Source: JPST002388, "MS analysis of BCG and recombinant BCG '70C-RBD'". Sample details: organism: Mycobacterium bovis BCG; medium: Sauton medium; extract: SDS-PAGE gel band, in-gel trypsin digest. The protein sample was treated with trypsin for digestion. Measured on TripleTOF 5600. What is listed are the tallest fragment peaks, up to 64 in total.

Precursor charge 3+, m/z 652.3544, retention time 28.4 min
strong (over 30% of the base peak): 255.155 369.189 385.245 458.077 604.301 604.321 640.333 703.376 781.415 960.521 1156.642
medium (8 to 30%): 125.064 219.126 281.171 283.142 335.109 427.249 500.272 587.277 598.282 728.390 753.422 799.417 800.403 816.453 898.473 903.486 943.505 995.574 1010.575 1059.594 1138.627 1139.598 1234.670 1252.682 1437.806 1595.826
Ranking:
1. DGLTLGELPVGSLVGTSSPR	fairly confident, 90%
Theoretical neutral mass: 1954.0371 Da; Error: +2.2 ppm; Cleavages seen: 8 of 19; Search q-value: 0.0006; Order not fixed by the main ion series: D1-L5, G6-L8, G15-R20
Explained peaks:
- y6, 604.301
- y7, 703.376
- y12, 1156.642
- y10, 960.521
- b8-H2O, 781.415
- internal GLTL, 385.245
- b12, 1139.598
- b5, 500.272
- y8, 816.453
- b13, 1252.682
- y6-NH3, 587.277
- y15(2+), 728.390
- y12-H2O, 1138.627
- b13-H2O, 1234.670
- y9, 903.486
- b8, 799.417
- y11, 1059.594